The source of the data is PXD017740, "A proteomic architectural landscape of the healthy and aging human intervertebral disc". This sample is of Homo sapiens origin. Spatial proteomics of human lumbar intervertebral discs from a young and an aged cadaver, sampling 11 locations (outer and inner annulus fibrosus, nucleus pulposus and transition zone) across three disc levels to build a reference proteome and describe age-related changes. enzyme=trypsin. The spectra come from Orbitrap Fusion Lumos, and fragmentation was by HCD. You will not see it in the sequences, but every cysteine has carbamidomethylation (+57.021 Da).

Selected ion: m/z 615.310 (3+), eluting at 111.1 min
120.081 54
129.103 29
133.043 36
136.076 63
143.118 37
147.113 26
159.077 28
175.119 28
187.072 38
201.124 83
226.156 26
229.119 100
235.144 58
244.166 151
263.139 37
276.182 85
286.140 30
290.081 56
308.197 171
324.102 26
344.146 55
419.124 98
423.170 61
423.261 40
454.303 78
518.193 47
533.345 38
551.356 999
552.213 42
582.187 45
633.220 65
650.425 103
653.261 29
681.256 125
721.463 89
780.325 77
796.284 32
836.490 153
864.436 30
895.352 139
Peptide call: VYCEEVDIDAVPPLPK [near certain, 99%]
Mods: only the fixed ones | Chemical formula: C83H130N18O27S | Calculated monoisotopic mass: 1842.9074 Da | Backbone bonds with an ion: 13 of 15 | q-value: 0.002 | Taxon: Homo sapiens | Neutral mass: 1842.908 Da | Specificity: one end was not made by the enzyme | Residues the ladder does not order: V1-Y2, P13-L14
Fragment assignments:
147.11 y1
244.17 y2
454.30 y4
551.36 y5
276.18 y5++
650.43 y6
721.46 y7
836.49 y8
263.14 b2
423.17 b3
552.21 b4
681.26 b5
780.33 b6
895.35 b7
129.10 y1-H2O
226.16 y2-H2O
235.14 a2
653.26 a5
159.08 internal DA-CO
187.07 internal DA
201.12 internal EV-CO
229.12 internal EV
286.14 internal DAV
290.08 internal CE
308.20 internal PPL
324.10 internal YC
344.15 internal EVD
419.12 internal CEE
518.19 internal CEEV
582.19 internal YCEE
133.04 C(cam) immonium
136.08 Y immonium